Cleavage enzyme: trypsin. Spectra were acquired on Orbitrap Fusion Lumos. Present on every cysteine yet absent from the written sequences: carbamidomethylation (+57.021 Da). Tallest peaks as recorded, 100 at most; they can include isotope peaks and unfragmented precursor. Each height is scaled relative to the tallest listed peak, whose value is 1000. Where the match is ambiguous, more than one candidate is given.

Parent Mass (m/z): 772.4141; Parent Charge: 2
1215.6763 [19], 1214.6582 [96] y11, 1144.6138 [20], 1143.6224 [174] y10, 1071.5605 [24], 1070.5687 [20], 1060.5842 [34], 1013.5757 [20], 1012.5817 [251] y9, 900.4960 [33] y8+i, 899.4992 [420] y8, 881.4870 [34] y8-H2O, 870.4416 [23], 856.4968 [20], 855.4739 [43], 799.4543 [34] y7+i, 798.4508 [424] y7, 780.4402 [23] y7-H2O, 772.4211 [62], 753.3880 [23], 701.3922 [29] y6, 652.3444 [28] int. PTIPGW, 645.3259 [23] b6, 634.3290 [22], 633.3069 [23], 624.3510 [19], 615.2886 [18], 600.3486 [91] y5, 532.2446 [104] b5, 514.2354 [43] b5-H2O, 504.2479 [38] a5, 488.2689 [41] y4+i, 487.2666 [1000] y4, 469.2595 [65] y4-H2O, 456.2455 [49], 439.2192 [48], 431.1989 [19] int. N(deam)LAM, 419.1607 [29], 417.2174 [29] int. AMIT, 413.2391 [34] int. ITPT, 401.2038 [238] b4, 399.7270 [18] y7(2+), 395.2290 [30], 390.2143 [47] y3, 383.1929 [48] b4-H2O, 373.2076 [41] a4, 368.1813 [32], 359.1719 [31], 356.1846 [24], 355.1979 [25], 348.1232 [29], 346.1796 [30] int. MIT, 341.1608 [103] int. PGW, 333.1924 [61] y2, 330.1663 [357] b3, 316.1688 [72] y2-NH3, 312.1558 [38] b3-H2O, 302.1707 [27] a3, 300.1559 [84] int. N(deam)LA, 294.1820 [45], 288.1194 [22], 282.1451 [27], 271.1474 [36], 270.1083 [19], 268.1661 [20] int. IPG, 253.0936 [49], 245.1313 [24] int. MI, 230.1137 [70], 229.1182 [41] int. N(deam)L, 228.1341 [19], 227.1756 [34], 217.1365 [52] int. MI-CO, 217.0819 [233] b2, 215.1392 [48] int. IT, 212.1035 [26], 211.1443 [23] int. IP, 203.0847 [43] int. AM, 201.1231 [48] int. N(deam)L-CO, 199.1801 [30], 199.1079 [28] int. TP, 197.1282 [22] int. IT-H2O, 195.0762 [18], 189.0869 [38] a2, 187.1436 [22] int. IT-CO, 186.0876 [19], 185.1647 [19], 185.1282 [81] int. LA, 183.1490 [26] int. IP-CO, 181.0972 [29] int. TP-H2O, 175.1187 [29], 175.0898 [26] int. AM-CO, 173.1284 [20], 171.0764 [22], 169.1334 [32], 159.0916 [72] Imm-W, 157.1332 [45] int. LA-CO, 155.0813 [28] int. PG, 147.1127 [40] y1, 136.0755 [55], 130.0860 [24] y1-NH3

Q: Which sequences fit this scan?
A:
  TN(deam)LAMITPTIPGWK (prob. 0.99)

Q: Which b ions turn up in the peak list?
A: b2, b3, b4, b5 and b6.

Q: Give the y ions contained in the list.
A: y1, y2, y3, y4, y5, y6, y7, y8, y9, y10 and y11.

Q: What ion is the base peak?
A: m/z 487.2666 is due to y4, that is, the last 4 residues (PGWK), charge 1+.